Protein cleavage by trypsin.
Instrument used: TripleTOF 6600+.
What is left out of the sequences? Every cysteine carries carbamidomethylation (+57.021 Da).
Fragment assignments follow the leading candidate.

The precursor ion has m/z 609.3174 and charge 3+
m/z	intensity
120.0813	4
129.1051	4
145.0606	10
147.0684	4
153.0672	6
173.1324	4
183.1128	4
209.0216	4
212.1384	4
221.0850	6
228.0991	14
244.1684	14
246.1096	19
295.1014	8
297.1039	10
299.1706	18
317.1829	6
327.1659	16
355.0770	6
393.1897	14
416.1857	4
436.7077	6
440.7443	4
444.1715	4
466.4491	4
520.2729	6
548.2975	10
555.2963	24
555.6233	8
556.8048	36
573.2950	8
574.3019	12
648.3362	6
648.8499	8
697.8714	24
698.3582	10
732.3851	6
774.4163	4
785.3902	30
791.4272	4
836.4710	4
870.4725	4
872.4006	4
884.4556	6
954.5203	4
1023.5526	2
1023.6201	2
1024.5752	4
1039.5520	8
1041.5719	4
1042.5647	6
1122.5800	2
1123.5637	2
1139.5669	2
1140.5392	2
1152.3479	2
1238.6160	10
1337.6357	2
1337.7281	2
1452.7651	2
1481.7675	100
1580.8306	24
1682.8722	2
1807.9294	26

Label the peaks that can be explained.
* 244.1684 = y2 +PK
* 573.2950 = y5 +SQN
* 785.3902 = y7 +PD
* 393.1897 = y7 2+
* 872.4006 = y8 +S
* 436.7077 = y8 2+
* 1139.5669 = y11 +PGL
* 648.3362 = y12 2+ +R
* 697.8714 = y13 2+ +V
* 1481.7675 = y14 +S
* 1580.8306 = y15 +V
* 145.0606 = b2 +SG
* 246.1096 = b3 +T
* 954.5203 = b10
* 1041.5719 = b11 +S
* 555.2963 = y5-H2O
* 732.3851 = y14-H2O 2+
* 228.0991 = b3-H2O
* 327.1659 = b4-H2O
* 1023.5526 = b11-H2O

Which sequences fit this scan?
{"SGTVSVRPGLSPDSQNPK": "confident, 99%"}

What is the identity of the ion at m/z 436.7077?
The m/z 436.7077 peak is y8 2+, meaning the last 8 residues (SPDSQNPK), charge 2+.

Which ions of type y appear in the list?
y2, y5, y7, y8, y11, y12, y13, y14 and y15.